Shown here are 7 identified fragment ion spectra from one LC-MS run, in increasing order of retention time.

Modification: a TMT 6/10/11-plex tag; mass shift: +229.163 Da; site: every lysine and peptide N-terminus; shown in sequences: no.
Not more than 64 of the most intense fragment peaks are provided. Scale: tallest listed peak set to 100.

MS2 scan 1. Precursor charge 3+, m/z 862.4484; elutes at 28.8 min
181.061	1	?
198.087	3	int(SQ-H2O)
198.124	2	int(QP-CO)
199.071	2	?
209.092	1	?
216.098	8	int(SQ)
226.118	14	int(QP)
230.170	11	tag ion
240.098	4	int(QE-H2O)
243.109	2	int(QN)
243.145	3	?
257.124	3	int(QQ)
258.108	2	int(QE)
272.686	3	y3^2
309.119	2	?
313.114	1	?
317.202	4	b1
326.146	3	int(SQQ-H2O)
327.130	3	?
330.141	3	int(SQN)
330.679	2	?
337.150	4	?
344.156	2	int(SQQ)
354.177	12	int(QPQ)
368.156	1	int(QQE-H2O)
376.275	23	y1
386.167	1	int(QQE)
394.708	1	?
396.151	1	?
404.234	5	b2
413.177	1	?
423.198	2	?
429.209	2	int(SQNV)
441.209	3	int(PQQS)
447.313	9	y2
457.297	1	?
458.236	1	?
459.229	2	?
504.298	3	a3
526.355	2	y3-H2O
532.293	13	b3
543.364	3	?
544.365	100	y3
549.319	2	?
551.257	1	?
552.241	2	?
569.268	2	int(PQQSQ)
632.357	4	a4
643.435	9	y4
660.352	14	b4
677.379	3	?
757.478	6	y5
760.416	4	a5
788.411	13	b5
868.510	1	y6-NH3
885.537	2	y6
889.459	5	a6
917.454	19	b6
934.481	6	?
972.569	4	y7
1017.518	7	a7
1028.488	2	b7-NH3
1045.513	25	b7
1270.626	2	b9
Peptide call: SSQQQEQPQQSQSQNVPAK
How sure: confident, 99%

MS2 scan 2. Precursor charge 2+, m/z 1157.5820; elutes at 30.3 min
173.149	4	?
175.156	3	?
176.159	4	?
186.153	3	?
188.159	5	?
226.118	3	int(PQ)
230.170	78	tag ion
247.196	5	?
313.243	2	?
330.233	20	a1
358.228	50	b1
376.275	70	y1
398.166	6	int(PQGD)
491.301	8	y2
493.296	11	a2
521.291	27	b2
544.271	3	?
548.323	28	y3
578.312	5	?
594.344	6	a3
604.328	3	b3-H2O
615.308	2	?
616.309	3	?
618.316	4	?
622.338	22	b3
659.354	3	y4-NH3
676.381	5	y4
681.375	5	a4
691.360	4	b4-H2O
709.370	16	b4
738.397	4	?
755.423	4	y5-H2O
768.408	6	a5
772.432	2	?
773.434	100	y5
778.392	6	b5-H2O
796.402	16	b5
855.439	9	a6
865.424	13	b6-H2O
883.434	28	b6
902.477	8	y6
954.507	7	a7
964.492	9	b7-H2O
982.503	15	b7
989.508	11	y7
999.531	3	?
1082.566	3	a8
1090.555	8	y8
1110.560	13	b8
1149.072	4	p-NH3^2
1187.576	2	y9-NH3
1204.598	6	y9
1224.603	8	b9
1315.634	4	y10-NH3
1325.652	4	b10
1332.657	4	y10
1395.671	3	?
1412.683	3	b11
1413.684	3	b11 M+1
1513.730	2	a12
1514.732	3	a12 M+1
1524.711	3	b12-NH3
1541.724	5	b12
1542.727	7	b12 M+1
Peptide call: QYTSSSVQNTSEPQGDK
How sure: confident, 99%

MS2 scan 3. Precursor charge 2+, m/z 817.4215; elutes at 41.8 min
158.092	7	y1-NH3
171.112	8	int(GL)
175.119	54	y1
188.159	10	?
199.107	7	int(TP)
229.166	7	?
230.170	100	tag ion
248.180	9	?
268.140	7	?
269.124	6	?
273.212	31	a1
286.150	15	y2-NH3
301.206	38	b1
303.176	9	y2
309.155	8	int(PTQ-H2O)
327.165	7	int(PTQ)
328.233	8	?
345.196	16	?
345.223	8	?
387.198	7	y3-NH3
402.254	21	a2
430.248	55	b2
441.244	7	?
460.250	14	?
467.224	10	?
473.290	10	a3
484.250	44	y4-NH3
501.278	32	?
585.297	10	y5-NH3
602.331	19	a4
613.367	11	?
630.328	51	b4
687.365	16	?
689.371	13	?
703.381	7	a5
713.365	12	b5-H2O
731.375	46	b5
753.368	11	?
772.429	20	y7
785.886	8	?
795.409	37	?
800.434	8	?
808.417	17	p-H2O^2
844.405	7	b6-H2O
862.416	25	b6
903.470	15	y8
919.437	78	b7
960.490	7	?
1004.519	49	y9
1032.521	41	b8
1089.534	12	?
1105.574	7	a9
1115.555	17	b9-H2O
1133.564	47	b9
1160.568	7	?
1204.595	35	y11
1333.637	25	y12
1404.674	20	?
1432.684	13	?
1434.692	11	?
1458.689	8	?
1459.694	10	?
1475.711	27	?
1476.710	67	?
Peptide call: AEAETMGLTPTQR
How sure: confident, 99%

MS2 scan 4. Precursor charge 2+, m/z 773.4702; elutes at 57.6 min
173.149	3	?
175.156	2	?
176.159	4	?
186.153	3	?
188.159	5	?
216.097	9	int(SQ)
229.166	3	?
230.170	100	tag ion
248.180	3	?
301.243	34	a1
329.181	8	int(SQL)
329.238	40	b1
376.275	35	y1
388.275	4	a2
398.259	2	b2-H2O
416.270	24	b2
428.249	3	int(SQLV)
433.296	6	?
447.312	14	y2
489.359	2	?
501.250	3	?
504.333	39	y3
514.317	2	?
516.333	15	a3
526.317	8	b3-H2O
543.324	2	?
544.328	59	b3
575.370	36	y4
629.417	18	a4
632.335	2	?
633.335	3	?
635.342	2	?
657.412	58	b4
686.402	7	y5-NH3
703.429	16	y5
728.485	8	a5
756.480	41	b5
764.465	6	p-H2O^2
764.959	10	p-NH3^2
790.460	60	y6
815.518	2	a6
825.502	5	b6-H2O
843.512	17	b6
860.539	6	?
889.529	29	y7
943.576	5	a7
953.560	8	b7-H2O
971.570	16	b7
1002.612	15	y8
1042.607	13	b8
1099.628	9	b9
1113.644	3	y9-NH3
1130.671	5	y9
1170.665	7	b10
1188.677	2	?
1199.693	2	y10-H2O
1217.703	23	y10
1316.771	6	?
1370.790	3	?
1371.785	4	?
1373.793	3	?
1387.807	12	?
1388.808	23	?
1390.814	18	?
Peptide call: VSQLVSQAGAK
How sure: confident, 99%

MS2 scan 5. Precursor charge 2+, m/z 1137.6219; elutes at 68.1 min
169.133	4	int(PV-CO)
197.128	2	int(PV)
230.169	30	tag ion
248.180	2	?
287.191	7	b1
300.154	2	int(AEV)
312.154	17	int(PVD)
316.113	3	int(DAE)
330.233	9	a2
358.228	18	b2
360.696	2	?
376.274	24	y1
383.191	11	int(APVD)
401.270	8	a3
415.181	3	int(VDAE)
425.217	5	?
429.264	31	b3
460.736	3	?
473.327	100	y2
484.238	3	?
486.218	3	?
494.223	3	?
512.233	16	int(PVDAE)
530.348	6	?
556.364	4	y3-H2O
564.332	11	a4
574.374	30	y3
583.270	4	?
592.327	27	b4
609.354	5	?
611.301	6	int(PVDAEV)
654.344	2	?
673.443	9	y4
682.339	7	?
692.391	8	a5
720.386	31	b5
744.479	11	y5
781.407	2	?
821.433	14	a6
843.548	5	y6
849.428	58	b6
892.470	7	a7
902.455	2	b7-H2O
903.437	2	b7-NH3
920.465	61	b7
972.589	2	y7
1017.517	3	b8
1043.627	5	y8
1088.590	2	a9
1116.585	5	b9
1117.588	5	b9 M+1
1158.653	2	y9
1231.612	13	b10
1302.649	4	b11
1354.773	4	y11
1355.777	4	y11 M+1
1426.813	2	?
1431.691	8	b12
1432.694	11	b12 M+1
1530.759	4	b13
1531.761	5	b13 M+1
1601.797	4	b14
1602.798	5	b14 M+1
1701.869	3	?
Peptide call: GAAYQEAPVDAEVAVTPK
How sure: confident, 99%

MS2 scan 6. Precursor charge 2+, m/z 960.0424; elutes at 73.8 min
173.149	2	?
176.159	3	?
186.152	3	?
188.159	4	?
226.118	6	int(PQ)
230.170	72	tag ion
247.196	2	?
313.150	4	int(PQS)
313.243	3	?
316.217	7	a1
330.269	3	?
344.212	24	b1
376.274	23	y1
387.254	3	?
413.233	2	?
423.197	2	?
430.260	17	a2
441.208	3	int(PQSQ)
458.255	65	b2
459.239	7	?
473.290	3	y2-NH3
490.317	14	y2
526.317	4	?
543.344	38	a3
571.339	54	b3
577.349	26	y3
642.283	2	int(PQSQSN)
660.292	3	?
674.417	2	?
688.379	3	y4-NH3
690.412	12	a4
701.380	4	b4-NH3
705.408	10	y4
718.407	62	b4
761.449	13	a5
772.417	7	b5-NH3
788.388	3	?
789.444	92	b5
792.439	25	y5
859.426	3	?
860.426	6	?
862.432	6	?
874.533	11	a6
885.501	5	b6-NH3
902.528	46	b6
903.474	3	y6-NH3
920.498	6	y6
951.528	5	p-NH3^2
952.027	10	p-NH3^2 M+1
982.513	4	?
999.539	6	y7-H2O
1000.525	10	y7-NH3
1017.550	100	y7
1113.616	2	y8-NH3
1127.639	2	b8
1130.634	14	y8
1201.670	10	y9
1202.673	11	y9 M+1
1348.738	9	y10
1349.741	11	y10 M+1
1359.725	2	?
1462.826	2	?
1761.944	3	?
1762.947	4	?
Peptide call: NNIFALPQSQSNK
How sure: confident, 99%

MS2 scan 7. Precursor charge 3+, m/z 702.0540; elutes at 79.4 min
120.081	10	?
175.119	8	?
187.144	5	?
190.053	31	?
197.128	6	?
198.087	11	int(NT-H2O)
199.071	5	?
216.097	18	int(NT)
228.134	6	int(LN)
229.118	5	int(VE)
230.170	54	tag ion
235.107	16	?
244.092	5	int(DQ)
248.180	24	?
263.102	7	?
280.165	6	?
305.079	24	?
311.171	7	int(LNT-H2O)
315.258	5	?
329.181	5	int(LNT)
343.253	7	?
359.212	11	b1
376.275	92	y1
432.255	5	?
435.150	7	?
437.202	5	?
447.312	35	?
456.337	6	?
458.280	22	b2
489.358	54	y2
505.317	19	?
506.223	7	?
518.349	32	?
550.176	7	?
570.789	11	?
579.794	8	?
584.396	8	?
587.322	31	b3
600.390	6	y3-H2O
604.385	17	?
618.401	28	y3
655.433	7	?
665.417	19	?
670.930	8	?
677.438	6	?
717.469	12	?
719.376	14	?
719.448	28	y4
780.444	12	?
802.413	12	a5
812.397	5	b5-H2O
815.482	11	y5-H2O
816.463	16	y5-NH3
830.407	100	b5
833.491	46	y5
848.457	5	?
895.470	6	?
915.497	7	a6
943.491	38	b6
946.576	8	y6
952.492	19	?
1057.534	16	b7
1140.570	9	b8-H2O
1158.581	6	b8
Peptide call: EVEDQLNTLNTELK
How sure: confident, 99%

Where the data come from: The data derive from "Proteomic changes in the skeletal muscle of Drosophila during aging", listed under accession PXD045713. The sample is from Drosophila melanogaster. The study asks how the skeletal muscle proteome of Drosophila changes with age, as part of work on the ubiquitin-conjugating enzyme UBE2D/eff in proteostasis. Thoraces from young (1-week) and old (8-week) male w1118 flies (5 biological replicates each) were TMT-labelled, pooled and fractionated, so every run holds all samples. Recorded for this sample: run type: fraction series; strain: w1118; material: thorax (skeletal muscle), male; mixed conditions: age 1 week and 8 weeks; fraction: 5. For digestion, trypsin was used. For these measurements the instrument was Orbitrap Fusion and fragmentation was done by HCD.